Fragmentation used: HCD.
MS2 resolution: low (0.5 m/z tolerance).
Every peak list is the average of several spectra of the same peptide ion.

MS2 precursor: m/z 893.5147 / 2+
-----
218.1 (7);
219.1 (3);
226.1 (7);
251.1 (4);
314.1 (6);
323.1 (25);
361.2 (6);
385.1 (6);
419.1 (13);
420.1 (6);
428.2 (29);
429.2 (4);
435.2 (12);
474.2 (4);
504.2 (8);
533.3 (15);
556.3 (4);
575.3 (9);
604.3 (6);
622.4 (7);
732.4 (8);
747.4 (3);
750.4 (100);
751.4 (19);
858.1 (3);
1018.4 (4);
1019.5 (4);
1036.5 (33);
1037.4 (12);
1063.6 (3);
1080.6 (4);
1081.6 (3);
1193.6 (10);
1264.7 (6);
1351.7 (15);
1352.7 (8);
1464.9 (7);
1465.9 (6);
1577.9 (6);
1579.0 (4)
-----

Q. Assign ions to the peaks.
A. 218.1 y2 +AK, 428.2 y4 +PI, 556.3 y5 +K, 750.4 y7 +PP, 1080.6 y10 +QSD, 1193.6 y11 +L, 1264.7 y12 +A, 1351.7 y13 +S, 1464.9 y14 +L, 1577.9 y15 +L, 858.1 y16++ +H, 435.2 b4, 1036.5 b10, 314.1 y3-NH3, 732.4 y7-H2O, 1063.6 y10-NH3, 504.2 b5-H2O, 575.3 b6-H2O, 1018.4 b10-H2O, 1019.5 b10-NH3, 429.2 y4 isotope, 751.4 y7 isotope, 1037.4 b10 isotope, 1081.6 y10 isotope, 1352.7 y13 isotope, 1465.9 y14 isotope, 1579.0 y15 isotope

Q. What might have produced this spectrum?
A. AHLLSALQSDPPKPIAK
Conf.: secure, 99%

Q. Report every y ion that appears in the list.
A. y2, y4, y5, y7, y10, y11, y12, y13, y14, y15 and y16.

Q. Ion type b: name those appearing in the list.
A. b4 and b10.

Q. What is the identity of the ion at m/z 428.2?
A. It is y4 at m/z 428.2: the last 4 residues (PIAK), charge 1+.